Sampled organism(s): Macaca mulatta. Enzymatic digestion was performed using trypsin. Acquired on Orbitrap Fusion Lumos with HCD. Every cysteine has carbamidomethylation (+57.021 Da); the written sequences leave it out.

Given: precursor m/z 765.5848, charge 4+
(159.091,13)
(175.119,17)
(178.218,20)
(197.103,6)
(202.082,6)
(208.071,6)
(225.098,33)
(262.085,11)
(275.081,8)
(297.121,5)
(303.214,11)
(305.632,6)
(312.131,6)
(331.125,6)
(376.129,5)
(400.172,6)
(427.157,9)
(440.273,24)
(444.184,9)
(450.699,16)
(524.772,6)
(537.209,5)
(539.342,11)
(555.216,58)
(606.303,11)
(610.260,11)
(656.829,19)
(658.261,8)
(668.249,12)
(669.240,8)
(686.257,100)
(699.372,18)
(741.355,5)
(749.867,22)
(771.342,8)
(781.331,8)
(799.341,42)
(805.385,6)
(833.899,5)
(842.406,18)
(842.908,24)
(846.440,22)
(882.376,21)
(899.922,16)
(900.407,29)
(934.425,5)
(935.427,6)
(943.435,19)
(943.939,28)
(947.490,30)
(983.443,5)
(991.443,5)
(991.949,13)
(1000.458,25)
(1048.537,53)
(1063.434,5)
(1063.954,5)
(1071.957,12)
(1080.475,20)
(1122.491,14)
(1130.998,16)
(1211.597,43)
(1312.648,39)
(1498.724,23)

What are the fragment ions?
175.119 -> y_1 | 303.214 -> y_2 | 440.273 -> y_3 | 539.342 -> y_4 | 699.372 -> y_5 | 846.440 -> y_6 | 947.490 -> y_7 | 1048.537 -> y_8 | 524.772 -> y_8 2+ | 1211.597 -> y_9 | 606.303 -> y_9 2+ | 1312.648 -> y_10 | 656.829 -> y_10 2+ | 1498.724 -> y_11 | 749.867 -> y_11 2+ | 842.406 -> y_13 2+ | 899.922 -> y_14 2+ | 943.435 -> y_15 2+ | 1000.458 -> y_16 2+ | 1080.475 -> y_17 2+ | 1130.998 -> y_18 2+ | 991.443 -> y_24 3+ | 225.098 -> b_2 | 312.131 -> b_3 | 427.157 -> b_4 | 555.216 -> b_5 | 686.257 -> b_6 | 799.341 -> b_7 | 400.172 -> b_7 2+ | 450.699 -> b_8 2+ | 741.355 -> y_11-NH3 2+ | 805.385 -> y_12-NH3 2+ | 833.899 -> y_13-NH3 2+ | 934.425 -> y_15-H2O 2+ | 991.949 -> y_16-NH3 2+ | 1071.957 -> y_17-NH3 2+ | 1122.491 -> y_18-NH3 2+ | 537.209 -> b_5-H2O | 668.249 -> b_6-H2O | 781.331 -> b_7-H2O | 882.376 -> b_8-H2O | 197.103 -> a_2 | 658.261 -> a_6 | 771.342 -> a_7 | 202.082 -> int NS | 262.085 -> int TC | 275.081 -> int CN | 331.125 -> int SDQ | 376.129 -> int TCN | 159.091 -> immonium W | 842.908 -> y_13 2+ isotope | 943.939 -> y_15 2+ isotope

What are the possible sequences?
{"SHSDQMLTCNSDGQWTYTTFCVHKR": "99%"}

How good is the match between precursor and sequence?
Calc. m/z 765.5853, error -0.6 ppm.